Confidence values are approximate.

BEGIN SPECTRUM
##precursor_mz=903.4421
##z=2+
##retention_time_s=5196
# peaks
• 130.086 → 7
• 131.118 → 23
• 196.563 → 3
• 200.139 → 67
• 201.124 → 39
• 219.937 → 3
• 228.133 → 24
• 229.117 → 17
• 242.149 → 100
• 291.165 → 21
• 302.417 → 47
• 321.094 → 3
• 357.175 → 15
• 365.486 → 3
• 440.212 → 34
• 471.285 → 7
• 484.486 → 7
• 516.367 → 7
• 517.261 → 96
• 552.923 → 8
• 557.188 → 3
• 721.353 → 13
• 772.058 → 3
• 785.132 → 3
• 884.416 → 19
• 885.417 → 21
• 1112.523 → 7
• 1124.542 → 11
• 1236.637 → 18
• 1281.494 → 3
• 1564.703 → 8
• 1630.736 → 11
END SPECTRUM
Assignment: LQFTGFDIYGFPQ[+0.9840]GSK
Match probability: 85%
PTMs: deamidation on Q13
Error: +1.4 ppm
Backbone bonds with an ion: 6 of 15
Ion assignments:
130.09  y1-NH3
201.12  int DI-CO
229.12  int DI
242.15  b2
291.17  y3
517.26  y5
721.35  y7
884.42  y8
885.42  y8 isotope
1112.52  y10
1124.54  b10-H2O

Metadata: enzyme=trypsin. These spectra were measured on Q Exactive.